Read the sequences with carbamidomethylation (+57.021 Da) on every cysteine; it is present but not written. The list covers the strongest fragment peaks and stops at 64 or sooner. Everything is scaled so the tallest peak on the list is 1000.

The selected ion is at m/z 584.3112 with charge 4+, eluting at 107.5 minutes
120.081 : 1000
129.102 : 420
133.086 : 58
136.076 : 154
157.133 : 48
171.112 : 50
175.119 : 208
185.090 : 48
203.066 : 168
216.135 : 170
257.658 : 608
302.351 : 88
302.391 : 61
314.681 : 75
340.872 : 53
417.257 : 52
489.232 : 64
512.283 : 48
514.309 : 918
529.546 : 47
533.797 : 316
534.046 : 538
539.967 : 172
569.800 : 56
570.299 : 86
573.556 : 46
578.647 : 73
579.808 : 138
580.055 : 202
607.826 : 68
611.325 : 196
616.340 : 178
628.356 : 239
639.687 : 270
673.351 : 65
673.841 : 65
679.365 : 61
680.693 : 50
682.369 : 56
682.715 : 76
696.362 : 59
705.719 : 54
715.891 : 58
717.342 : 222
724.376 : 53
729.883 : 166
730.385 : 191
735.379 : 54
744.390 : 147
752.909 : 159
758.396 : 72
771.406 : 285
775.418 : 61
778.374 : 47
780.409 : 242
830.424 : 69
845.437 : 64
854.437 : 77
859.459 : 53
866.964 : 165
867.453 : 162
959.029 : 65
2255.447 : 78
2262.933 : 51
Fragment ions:
ion	m/z
y1	175.119
y3	417.257
y4	514.309
y4(2+)	257.658
y5	628.356
y5(2+)	314.681
y6	775.418
y11(2+)	696.362
y12(2+)	752.909
y13(3+)	539.967
y14(2+)	866.964
y16(2+)	959.029
y16(3+)	639.687
y18(4+)	533.797
b2	203.066
b5	489.232
b7	717.342
b8	830.424
b11(2+)	607.826
b12(2+)	673.351
b13(2+)	729.883
b14(2+)	780.409
y5-NH3	611.325
y6-NH3	758.396
y12-NH3(2+)	744.390
b14-H2O(2+)	771.406
b15-NH3(2+)	845.437
parent-H2O(4+)	579.808
parent-NH3(4+)	580.055
SK internal	216.135
Imm-F	120.081
y18(4+) iso1	534.046
b13(2+) iso1	730.385
Match: SDSKALDLLDRMLTFNPNKR, very high
Mods: none
Mass error: -0.2 ppm
Explained intensity: 75%
Backbone bonds with an ion: 15 of 19
Source protein: Mitogen-activated protein kinase 3 (MAPK3, P27361)

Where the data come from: Sampled organism(s): Homo sapiens. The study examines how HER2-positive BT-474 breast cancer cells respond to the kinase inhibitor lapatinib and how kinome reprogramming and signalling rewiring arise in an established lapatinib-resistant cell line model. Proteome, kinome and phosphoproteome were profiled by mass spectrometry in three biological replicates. Experimental condition: material: cultured breast cancer cells; fraction: 01. Peptides were generated by digestion with trypsin. Fragmentation type: HCD.